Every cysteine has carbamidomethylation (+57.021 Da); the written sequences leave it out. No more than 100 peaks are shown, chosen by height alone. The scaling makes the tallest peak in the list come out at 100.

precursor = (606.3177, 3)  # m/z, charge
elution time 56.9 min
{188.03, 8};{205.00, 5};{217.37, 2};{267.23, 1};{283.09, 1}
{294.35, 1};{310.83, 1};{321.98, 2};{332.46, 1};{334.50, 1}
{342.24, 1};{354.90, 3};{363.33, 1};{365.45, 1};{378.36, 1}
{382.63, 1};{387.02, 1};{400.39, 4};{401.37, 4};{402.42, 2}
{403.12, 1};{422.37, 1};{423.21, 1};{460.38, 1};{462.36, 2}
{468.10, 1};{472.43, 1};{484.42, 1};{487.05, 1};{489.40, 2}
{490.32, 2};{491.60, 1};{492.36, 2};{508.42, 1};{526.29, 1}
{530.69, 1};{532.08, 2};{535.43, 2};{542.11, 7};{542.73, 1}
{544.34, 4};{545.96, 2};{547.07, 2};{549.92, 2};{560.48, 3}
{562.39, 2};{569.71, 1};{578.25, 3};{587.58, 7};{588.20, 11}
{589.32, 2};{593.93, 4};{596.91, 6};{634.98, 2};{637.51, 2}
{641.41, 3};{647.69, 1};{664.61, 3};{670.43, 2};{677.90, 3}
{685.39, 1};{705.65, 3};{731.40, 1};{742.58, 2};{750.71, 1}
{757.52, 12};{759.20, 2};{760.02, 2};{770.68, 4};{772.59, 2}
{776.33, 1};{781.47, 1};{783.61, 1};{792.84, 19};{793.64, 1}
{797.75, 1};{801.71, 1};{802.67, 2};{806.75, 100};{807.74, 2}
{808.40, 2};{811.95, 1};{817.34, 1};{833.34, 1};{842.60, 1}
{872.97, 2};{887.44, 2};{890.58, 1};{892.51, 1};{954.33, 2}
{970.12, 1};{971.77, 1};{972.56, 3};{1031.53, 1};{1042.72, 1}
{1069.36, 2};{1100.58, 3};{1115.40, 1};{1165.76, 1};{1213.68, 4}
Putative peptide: SDEVLSELVQLGDKVW [99%]
Molecular formula: C81H129N19O28
Calculated monoisotopic mass: 1815.9254 Da
Precursor error: +3.2 ppm
Explained intensity: 43%
Backbone bonds with an ion: 7 of 15
Protein: 4-hydroxy-3-methylbut-2-enyl diphosphate reductase (ispH, A0A1F2PHE8)
Protein positions: 370-385
Taxon: Acetobacterium wieringae
Precursor neutral mass: 1815.931 Da
Order not fixed by the main ion series: S1-L5, E7-V9, G12-K14
Ion assignments: 205.00 -> y_1, 593.93 -> y_10^2, 544.34 -> b_5, 972.56 -> b_9, 1100.58 -> b_10, 1213.68 -> b_11, 757.52 -> b_14^2, 806.75 -> b_15^2, 188.03 -> y_1-NH3

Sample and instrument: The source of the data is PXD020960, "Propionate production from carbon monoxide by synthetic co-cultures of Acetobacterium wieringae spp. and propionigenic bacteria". The study covers Acetobacterium wieringae and Anaerotignum neopropionicum DSM 3847. Recorded for this sample: strain: Acetobacterium wieringae strain JM + Anaerotignum neopropionicum DSM 3847; material: cell pellet; treatment: carbon monoxide with 20 mM acetate; medium: basal medium with 1 mM formate, 0.1 g/L yeast extract, 20 mM acetate, CO/N2/CO2 (50:30:20) headspace; time: day 4; extract: SDS lysate, in-gel trypsin digest; fraction: gel slice 1. For digestion, trypsin was used. The peptide ions were fragmented by CID; the mass spectrometer was LTQ Orbitrap. Fragment m/z values are accurate only to about 0.5.